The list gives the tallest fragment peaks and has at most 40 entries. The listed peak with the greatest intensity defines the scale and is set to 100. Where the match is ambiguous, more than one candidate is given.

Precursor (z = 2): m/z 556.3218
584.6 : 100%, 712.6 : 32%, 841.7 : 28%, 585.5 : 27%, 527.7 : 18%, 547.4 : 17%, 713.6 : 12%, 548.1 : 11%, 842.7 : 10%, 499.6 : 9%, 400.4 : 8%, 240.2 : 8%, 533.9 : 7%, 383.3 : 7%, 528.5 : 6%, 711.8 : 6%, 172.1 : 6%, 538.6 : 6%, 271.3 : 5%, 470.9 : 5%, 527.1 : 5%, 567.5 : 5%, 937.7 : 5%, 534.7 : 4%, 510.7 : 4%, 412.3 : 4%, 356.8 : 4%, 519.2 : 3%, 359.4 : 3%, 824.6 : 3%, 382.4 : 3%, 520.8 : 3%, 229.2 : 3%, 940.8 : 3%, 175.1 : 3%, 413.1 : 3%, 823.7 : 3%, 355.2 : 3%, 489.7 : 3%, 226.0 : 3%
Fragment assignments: y3+ (359.4) | y5+ (527.7) | y6+ (584.6) | y7+ (712.6) | y8+ (841.7) | y9+ (940.8) | y9++ (470.9) | y10++ (499.6) | b3+ (271.3) | b4+ (400.4) | b5+ (528.5) | b6+ (585.5) | b10+ (937.7) | y8-H2O+ (823.7) | b4-H2O+ (382.4) | b4-NH3+ (383.3) | prec-H2O++ (547.4) | y7+ isotope (713.6) | y8+ isotope (842.7)
ID: [+57.0215]-GGVEKGPAALR (prob. 85%)
Mods: carbamidomethylation on the N-terminus
Chemical formula: C47H82N16O15
Error: +13.0 ppm
Share of listed intensity explained: 76%
Cleavages seen: 8 of 10
Protein match: Arginase-1 (Arg1, Q61176)
Organism: Mus musculus
Neutral mass: 1110.629 Da
Order not fixed by the main ion series: P7-A8, A9-L10

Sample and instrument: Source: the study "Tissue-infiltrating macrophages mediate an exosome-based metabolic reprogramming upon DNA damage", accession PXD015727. Sampled organism(s): Mus musculus. Conditions of this sample: run type: fraction series; material: bone marrow-derived macrophage conditioned medium; medium: serum-free medium; time: 24 hours culture; extract: SDS-PAGE gel slices, in-gel trypsin digest. Digestion was done with trypsin. The measurements were made on LTQ Orbitrap. Fragments were measured at unit resolution, so match them within 0.5 m/z.